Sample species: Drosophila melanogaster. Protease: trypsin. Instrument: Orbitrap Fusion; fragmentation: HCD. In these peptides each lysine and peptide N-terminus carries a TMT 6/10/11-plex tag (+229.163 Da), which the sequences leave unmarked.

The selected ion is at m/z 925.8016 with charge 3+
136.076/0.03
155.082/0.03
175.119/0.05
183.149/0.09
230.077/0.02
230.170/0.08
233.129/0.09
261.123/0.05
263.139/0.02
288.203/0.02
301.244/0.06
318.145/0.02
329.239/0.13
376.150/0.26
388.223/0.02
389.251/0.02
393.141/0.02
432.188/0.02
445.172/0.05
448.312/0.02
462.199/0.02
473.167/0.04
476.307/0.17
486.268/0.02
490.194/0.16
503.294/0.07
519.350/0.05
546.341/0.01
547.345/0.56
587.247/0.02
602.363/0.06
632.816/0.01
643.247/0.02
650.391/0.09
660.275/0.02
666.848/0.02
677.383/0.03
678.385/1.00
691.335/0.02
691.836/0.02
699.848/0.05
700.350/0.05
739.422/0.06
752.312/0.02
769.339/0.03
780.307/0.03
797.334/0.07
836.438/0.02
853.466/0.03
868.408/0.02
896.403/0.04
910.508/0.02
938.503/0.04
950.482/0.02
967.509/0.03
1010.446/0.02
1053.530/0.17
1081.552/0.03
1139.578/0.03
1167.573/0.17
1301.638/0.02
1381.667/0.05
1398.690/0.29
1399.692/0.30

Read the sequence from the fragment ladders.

Precursor m/z 925.8016 at 3+ works out to 2774.383 Da neutral mass.

y ladder from the C-terminus, baseline water + proton = 19.018:
y1 175.119: +156.101 = R
y2 288.203: +113.084 = L/I
y3 389.251: +101.048 = T
y4 503.294: +114.043 = N
y5 602.363: +99.069 = V
y6 739.422: +137.059 = H
y7 853.466: +114.044 = N
y8 967.509: +114.043 = N
y9 1081.552: +114.043 = N
y11 1301.638: +220.086 = a gap that fits G + Y (order open)
y12 1398.690: +97.052 = P
Spacing between the final y ion and MH+: 1376.70 = a gap that this step does not resolve

Reading the b ions from the N-terminus, with a proton (1.007) as the start:
b1 329.239: +328.232 = V with the terminal +229.16
b2 476.307: +147.068 = F
b3 547.345: +71.038 = A
b4 678.385: +131.040 = M
b6 938.503: +260.118 = a gap that fits L/I + M(+15.99), or P + Y (order open)
b7 1053.530: +115.027 = D
b8 1167.573: +114.043 = N

Given the precursor mass, the b ion at 1167.573 and the y ion at 1398.690 break bonds that are 210.13 apart: a gap that fits L/I + P (order open)

Combined: VFAM{260.118}DN{210.13}P{220.086}NNNHVNTLR. These steps give only the mass of each gap. L is written for L/I.

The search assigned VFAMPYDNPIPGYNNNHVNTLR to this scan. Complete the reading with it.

260.118 = PY (calculated 260.116)
210.13 = PI (calculated 210.137)
220.086 = GY (calculated 220.085)
Calculated mass 2774.380 Da; observed 2774.383 Da.

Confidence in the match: secure, 99%
Annotated peaks: {"678.385": "b4", "547.345": "b3", "1399.692": "y12 M+1", "1398.690": "y12", "376.150": "internal PYD", "1167.573": "b8", "1053.530": "b7", "476.307": "b2", "490.194": "internal PYDN", "329.239": "b1", "650.391": "a4", "233.129": "internal PY-CO", "230.170": "whole tag", "503.294": "y4", "739.422": "y6", "602.363": "y5", "301.244": "a1", "261.123": "internal PY", "1381.667": "y12-NH3", "700.350": "y12^2+ M+1", "519.350": "a3", "175.119": "y1", "699.848": "y12^2+", "938.503": "b6", "853.466": "y7", "1081.552": "y9", "136.076": "imm. Y", "155.082": "internal PG", "967.509": "y8", "1139.578": "a8", "691.836": "y12-NH3^2+ M+1", "230.077": "internal DN", "1301.638": "y11", "389.251": "y3", "432.188": "internal PGYN", "486.268": "y4-NH3", "691.335": "y12-NH3^2+", "448.312": "a2", "393.141": "internal YDN", "587.247": "internal PYDNP", "288.203": "y2", "660.275": "internal PGYNNN", "836.438": "y7-NH3", "910.508": "a6", "318.145": "internal PGY", "950.482": "y8-NH3"}